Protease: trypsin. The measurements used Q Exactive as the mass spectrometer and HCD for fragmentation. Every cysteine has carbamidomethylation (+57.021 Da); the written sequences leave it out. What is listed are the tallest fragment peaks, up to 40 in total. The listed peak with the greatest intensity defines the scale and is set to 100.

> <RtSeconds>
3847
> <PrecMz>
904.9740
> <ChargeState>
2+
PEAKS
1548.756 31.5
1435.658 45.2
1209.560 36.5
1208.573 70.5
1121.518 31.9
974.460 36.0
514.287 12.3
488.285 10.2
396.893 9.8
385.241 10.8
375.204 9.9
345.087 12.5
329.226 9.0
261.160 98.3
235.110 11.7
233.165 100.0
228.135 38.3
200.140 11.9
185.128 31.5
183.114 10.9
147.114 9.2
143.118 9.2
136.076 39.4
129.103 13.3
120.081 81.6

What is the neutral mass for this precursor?
Mass (neutral) 1807.933 Da, computed as (m/z − 1.00728) × 2.

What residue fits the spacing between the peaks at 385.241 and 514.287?
gap=129.046; residue=glutamate (E); residue mass=129.043

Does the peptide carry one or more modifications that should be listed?
The answer is yes: a heavy SILAC label on R16.

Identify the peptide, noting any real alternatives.
LFIGGLSFETTEESLR(+10)
Conf.: very strong
Lower-ranked matches: none found

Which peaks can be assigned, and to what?
233.165 -> a(2); 261.160 -> b(2); 120.081 -> F immonium; 1208.573 -> y(10); 228.135 -> internal IGG; 974.460 -> y(8); 1121.518 -> y(9); 185.128 -> y(1); 1548.756 -> y(14); 514.287 -> y(4); 385.241 -> y(3); 488.285 -> b(5); 375.204 -> internal FIGG

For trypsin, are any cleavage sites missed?
None present.